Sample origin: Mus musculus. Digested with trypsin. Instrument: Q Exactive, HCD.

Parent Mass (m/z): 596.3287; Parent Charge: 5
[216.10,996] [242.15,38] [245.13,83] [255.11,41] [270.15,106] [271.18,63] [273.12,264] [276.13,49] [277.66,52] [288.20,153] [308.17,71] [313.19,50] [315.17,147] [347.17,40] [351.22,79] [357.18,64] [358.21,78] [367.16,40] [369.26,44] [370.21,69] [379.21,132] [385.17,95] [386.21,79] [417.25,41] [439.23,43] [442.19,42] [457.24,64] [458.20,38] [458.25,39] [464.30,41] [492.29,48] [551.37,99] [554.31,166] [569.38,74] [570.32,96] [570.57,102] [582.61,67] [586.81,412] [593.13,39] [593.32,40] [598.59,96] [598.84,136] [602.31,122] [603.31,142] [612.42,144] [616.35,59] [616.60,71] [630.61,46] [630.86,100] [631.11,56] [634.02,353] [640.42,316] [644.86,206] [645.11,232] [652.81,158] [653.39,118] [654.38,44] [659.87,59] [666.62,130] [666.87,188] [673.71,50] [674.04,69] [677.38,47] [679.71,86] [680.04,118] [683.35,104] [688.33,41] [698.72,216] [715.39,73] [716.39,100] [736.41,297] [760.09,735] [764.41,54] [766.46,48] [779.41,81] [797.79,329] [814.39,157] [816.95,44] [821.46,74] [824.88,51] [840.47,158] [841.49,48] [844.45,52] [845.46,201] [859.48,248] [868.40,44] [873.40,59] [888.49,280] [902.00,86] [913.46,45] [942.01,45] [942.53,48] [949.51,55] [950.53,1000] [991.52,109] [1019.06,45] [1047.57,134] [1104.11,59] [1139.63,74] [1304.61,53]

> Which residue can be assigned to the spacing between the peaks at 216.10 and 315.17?
Subtraction gives 99.07, which matches the residue mass of valine (V) (99.07).

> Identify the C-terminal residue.
Arginine (R)

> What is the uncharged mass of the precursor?
The neutral mass is 2976.607 Da, from (m/z − 1.00728) × 5.

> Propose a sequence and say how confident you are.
{"TNVSGGAIALGHPLGGSGSRITAHLVHELR": "99%"}

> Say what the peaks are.
y18 2+ at 950.53; b2 at 216.10; y22 3+ at 760.09; y18 3+ at 634.02; y23 3+ at 797.79; y21 3+ at 736.41; y27 3+ at 888.49; int SGGA at 273.12; y26 3+ at 859.48; y20 3+ at 698.72; y16 2+ at 845.46; y4 at 554.31; y25 3+ at 840.47; y2 at 288.20; b3 at 315.17; y20 2+ at 1047.57; int ALGH at 379.21; y19 3+ M+1 at 680.04; b4-NH3 at 385.17; y19 3+ at 679.71; y17 2+ at 902.00; y22 2+ at 1139.63; y24 3+ at 821.46; int LGH at 308.17; y2-NH3 at 271.18; y21 2+ at 1104.11; y4 2+ at 277.66; int GAIA at 313.19; y6 at 766.46; y19 2+ at 1019.06; y18-NH3 2+ at 942.01; y15 2+ at 816.95; b5-NH3 at 442.19; y3 at 417.25; int GAI at 242.15
Likely interfering peptide: QAFQIGSPWR, charge 2, m/z 595.31; its peaks: b3 at 347.17; y3 at 458.25; y5 at 602.31; y6 at 715.39